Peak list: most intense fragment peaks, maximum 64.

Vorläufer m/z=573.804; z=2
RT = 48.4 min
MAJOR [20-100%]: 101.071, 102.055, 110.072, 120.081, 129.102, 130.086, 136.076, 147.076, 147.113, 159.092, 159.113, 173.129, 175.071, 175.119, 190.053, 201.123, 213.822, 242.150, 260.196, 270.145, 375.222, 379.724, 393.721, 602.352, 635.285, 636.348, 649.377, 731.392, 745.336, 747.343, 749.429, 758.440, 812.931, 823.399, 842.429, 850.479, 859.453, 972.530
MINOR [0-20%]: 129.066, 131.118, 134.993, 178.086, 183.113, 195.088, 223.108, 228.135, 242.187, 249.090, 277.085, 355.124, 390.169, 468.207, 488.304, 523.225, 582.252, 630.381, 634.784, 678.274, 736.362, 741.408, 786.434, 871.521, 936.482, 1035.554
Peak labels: 147.11: y1 | 260.20: y2 | 375.22: y3 | 488.30: y4 | 602.35: y5 | 731.39: y6 | 859.45: y7 | 972.53: y8 | 175.07: b2 | 129.10: y1-H2O | 130.09: y1-NH3 | 242.19: y2-H2O | 842.43: y7-NH3 | 270.15: b3-H2O | 147.08: a2 | 101.07: imm(Q) | 102.06: imm(E)
Possible sequences:
#1 SSLQENLDLK | firm
Chemical formula: C48H83N13O19
Explained intensity: 38%
Bonds covered: 8 of 9
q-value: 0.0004
Organism: Mus musculus
Order not shown by the fragments: none

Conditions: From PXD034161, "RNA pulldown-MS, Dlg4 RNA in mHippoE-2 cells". organism=Mus musculus. Experimental condition: strain: mHippoE-2; material: hippocampal cell line lysate; extract: RNA pulldown, streptavidin-agarose, biotin elution. Protein cleavage by trypsin. Acquired on Q Exactive HF.